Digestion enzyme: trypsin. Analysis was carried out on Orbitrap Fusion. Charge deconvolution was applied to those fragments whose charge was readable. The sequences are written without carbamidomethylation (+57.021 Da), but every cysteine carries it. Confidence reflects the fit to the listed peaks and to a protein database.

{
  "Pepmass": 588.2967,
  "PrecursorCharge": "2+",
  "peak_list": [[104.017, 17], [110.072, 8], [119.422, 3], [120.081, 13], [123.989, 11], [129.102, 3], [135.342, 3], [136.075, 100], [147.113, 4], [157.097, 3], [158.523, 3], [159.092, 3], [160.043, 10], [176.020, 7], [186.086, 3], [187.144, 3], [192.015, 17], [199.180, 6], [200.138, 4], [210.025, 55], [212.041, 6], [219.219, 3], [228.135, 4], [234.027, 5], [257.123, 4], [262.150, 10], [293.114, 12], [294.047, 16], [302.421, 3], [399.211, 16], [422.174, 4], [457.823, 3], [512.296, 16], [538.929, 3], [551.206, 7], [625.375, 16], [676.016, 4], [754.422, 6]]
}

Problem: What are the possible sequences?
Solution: [Gln->pyro-Glu]-QFYELLHSR
Certainty: very high, 99%

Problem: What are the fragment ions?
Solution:
- 110.072: immonium H
- 120.081: immonium F
- 136.075: immonium Y
- 262.150: y2
- 293.114: internal YE
- 399.211: y3
- 422.174: b3
- 512.296: y4
- 551.206: b4
- 625.375: y5
- 754.422: y6

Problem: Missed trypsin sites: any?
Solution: There are none.

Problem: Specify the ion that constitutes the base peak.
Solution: The peak at m/z 136.075 comes from immonium Y, that is, the immonium ion of tyrosine.

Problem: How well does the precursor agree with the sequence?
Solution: The mass error is +1.5 ppm, as the calculated m/z is 588.2958.